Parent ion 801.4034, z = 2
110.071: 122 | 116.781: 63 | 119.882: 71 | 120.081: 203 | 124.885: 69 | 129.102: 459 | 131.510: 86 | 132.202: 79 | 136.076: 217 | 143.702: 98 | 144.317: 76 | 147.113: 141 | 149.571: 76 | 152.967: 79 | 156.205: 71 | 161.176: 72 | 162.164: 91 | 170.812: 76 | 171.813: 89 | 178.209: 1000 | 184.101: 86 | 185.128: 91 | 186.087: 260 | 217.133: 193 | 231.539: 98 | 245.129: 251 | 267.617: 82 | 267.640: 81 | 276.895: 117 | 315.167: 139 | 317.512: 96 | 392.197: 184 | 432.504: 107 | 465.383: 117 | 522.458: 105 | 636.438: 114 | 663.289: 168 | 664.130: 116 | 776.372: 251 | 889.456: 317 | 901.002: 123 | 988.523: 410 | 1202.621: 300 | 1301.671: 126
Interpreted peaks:
mz,ion
663.289,y6
776.372,y7
889.456,y8
988.523,y9
1202.621,y11
186.087,b2
Proposed peptide: NADVDVVIIAAC(cam)GER
Reliability: secure, 99%
Monoisotopic mass: 1600.7879 Da | Cleavages seen: 6 of 14 | Order taken from the database: N1-A2, D3-V4, D5-V6, A10-R15

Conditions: The analysed material came from Borreliella burgdorferi. The sample: run type: fraction series; strain: B31-5A4; extract: total proteome, high pH reversed-phase fractionation; fraction: fraction 11.